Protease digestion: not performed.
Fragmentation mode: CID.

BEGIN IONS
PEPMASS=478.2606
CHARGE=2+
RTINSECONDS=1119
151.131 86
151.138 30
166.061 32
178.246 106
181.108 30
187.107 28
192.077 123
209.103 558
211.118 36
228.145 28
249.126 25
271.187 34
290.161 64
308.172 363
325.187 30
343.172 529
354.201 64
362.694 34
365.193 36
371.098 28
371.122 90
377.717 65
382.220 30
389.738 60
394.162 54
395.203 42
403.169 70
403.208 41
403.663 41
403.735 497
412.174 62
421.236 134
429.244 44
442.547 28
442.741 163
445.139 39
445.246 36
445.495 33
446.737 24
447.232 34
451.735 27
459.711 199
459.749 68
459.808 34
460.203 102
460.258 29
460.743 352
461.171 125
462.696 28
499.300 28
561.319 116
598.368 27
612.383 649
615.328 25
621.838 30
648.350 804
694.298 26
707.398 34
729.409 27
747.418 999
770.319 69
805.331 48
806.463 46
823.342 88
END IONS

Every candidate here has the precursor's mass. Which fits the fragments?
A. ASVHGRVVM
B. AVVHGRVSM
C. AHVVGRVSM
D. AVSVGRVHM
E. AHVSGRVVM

E. Ion types: b and y; matched: 8 for A, 3 for B, 7 for C, 3 for D and 12 for E.

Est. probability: 99%
Peak identities: {"a2+": 181.108, "VS internal": 187.107, "b2+": 209.103, "y2+": 249.126, "b3-H2O+": 290.161, "b3+": 308.172, "b7++": 354.201, "b4+": 395.203, "b8++": 403.735, "y8++": 442.741, "y5+": 561.319, "y6+": 648.350, "b7+": 707.398, "y7-H2O+": 729.409, "y7+": 747.418, "b8+": 806.463}